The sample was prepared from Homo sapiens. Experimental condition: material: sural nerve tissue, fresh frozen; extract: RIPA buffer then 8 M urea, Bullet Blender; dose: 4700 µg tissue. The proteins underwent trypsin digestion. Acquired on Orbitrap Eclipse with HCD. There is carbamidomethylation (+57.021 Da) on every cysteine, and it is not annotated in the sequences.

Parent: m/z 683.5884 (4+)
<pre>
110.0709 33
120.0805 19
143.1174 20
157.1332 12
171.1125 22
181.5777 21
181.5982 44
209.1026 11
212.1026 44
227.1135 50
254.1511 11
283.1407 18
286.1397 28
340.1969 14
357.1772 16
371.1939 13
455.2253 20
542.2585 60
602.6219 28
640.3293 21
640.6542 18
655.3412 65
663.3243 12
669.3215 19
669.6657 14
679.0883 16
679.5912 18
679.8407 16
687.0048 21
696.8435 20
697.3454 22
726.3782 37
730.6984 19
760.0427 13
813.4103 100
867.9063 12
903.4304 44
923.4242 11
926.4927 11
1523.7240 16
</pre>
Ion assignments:
227.1135: y2 +HA
340.1969: y3 +L
455.2253: y4 +D
542.2585: y5 +S
655.3412: y6 +L
726.3782: y7 +A
813.4103: y8 +S
602.6219: y17^3
171.1125: b2 +VA
286.1397: b3 +D
357.1772: b4 +A
926.4927: b10
696.8435: b14^2
1523.7240: b15 +M
867.9063: b17^2 +PN
903.4304: b18^2 +A
209.1026: y2-H2O
143.1174: a2
679.0883: parent-H2O^4
212.1026: int PN
283.1407: int PNA
371.1939: int ADAL
110.0709: Imm-H
697.3454: b14^2 isotope
Top candidate: VADALTNAVAHVDDMPNALSALSDLHA, very strong
Mods: none | Calculated monoisotopic mass: 2730.3283 Da | Precursor mass error: -1.4 ppm | Matched intensity: 71% | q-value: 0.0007 | Stretches of unproven order: V1-A2, L5-A10, H11-D14, P16-N17, H26-A27